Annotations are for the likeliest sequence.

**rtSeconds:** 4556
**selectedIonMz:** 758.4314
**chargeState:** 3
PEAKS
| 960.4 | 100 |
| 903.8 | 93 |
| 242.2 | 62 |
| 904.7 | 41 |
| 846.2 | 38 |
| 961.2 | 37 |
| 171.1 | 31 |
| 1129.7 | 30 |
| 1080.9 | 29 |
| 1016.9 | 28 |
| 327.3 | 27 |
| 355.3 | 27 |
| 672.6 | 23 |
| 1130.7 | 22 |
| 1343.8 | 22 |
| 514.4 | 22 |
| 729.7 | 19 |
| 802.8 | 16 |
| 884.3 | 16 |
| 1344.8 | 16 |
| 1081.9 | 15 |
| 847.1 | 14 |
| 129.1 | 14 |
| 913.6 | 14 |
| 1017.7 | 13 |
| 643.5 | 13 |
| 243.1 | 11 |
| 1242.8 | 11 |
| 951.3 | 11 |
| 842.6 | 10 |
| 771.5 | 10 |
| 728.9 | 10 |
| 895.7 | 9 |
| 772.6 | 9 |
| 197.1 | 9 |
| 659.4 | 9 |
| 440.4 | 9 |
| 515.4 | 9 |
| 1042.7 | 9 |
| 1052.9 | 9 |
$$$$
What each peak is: y(5) (514.4) | y(6) (643.5) | y(7) (771.5) | y(8) (842.6) | y(9) (913.6) | y(10) (1042.7) | y(11) (1129.7) | y(12) (1242.8) | y(13) (1343.8) | y(13)^2 (672.6) | y(14)^2 (728.9) | y(15)^2 (802.8) | y(16)^2 (846.2) | y(17)^2 (903.8) | y(18)^2 (960.4) | y(19)^2 (1016.9) | y(21)^2 (1080.9) | b(2) (171.1) | b(3) (242.2) | b(4) (355.3) | y(1)-18 (129.1) | y(18)-18^2 (951.3) | a(4) (327.3) | a(5) (440.4) | y(5) 13C (515.4) | y(11) 13C (1130.7) | y(13) 13C (1344.8)
Proposed peptide: LGALLDSFITISEAAKEPAKAK (firm, 99%)
Formula: C103H173N25O32 | Theoretical neutral mass: 2272.2678 Da | Explained intensity: 77% | Bonds covered: 17 of 21 | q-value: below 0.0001 | Protein match: Protein CUSTOS (CUSTOS, Q96C57) | Position in protein: 90-111 | Organism: Homo sapiens | Measured neutral mass: 2272.272 Da | Order not fixed by the main ion series: P18-K22

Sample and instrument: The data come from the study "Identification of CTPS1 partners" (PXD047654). The biological source of the sample is Homo sapiens. Protein digestion was performed with trypsin. These are HCD spectra acquired on Orbitrap Fusion. Fragment tolerance: 0.5 m/z.